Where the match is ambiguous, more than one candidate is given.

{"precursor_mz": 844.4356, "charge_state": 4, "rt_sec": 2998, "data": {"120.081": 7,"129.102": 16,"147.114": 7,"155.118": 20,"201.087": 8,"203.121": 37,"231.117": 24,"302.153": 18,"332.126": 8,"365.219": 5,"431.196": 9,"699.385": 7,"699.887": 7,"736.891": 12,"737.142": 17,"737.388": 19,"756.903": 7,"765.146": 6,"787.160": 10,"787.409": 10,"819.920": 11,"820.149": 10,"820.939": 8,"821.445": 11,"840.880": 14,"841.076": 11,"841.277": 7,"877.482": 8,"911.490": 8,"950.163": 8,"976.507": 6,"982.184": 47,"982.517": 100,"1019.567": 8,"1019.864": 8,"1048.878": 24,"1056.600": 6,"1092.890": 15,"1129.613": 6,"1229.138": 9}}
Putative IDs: {"VMAEPDFKAEFDQLLKDYVGRPSPLYFAK": 0.90}
Formula: C158H236N36O44S | Precursor mass error: +2.3 ppm | Bonds covered: 11 of 28 | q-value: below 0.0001 | From protein: Tryptophan synthase beta chain (trpB, F0RA55) | Residues: 37-65 | Neutral mass: 3373.713 Da | Stretches of unproven order: V1-M2, P5-D6, F7-K8, A9-L14, Y18-Y26, F27-A28
Labelled peaks: 147.114 -> y1 | 365.219 -> y3 | 699.385 -> y12 2+ | 756.903 -> y13 2+ | 820.939 -> y14 2+ | 877.482 -> y15 2+ | 1229.138 -> y21 2+ | 911.490 -> y23 3+ | 982.184 -> y25 3+ | 1048.878 -> y27 3+ | 231.117 -> b2 | 302.153 -> b3 | 431.196 -> b4 | 129.102 -> y1-H2O | 203.121 -> a2 | 332.126 -> MAE internal | 120.081 -> imm(F) | 699.887 -> y12 2+ iso1 | 821.445 -> y14 2+ iso1 | 982.517 -> y25 3+ iso1

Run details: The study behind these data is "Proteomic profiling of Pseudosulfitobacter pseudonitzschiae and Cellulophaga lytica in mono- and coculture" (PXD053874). Species listed for the study: Cellulophaga lytica and Pseudosulfitobacter pseudonitzschiae. Protein cleavage by trypsin. Measured on Orbitrap Exploris 480 (HCD).